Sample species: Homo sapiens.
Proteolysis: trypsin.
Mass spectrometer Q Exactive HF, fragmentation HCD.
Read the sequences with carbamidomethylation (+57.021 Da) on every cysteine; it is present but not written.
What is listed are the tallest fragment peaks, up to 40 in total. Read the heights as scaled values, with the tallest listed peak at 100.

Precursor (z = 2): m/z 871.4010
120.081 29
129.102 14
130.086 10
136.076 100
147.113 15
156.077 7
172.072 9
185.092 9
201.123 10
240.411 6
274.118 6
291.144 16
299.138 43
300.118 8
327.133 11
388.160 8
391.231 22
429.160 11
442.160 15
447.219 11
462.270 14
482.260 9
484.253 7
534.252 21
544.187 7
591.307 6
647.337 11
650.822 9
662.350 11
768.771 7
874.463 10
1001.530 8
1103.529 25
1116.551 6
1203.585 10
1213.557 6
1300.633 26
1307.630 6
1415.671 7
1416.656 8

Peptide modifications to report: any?
No reportable modification.

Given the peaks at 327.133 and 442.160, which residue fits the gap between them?
Delta = 115.027; match: aspartate (D) (residue mass 115.027).

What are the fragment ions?
y1+	147.113
y3+	391.231
y4+	462.270
y5+	591.307
y6+	662.350
y9+	1001.530
y10+	1116.551
y11+	1203.585
y12+	1300.633
y12++	650.822
y13+	1415.671
b2+	327.133
b3+	442.160
y1-H2O+	129.102
y1-NH3+	130.086
a2+	299.138
PS internal	185.092
DPS internal	300.118
PSDE internal	429.160
PIAEA internal	482.260
F immonium	120.081
Y immonium	136.076

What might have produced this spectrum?
YYDPSDEPIAEAPFK [99%]

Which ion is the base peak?
m/z 136.076 corresponds to Y immonium, i.e. the immonium ion of tyrosine.

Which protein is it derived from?
Mitogen-activated protein kinase 1 (MAPK1, P28482), residues 316 to 330.

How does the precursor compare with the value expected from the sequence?
m/z (calc) = 871.4014; error = -0.5 ppm.